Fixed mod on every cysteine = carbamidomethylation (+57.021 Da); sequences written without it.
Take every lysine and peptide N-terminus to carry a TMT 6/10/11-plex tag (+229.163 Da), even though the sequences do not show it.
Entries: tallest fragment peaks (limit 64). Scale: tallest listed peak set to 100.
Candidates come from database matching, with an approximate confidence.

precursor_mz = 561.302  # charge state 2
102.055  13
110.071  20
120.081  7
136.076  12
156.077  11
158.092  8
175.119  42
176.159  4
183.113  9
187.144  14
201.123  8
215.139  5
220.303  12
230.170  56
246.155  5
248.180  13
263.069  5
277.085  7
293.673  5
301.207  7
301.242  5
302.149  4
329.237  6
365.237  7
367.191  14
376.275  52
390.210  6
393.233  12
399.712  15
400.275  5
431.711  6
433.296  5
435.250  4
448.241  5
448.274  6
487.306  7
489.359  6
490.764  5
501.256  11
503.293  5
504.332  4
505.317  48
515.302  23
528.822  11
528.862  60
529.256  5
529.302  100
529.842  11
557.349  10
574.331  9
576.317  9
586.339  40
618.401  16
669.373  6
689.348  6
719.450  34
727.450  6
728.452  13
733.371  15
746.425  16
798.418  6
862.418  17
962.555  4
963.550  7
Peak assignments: 175.119 [y1 +R], 329.237 [b1 +V], 557.349 [b3 +LD], 158.092 [y1-NH3], 501.256 [y4-CH4SO], 301.242 [a1], 529.302 [parent-CH4SO++], 230.170 [tag ion]
Best candidate: VLDGWM(+15.99)R
Estimated probability: 0.90
Mods: oxidation on M6 | Calculated mass: 1120.5902 Da | Matched intensity: 26% | Cleavages seen: 3 of 6 | Observed mass: 1120.589 Da
Probable co-eluting peptide: AVDAM(+15.99)EVTLEK [z=3] - 376.275 [y1], 400.275 [b2], 505.317 [y2], 515.302 [b3], 586.339 [b4], 618.401 [y3], 719.450 [y4], 733.371 [b5], 862.418 [b6]

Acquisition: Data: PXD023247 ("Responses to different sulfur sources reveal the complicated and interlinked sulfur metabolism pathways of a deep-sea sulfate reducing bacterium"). The sample under study is from Oceanidesulfovibrio marinus. Conditions of this sample: run type: fraction series; strain: CS1; material: cells. Proteolysis: trypsin. Fragmentation was carried out by HCD, with Q Exactive Plus as the instrument.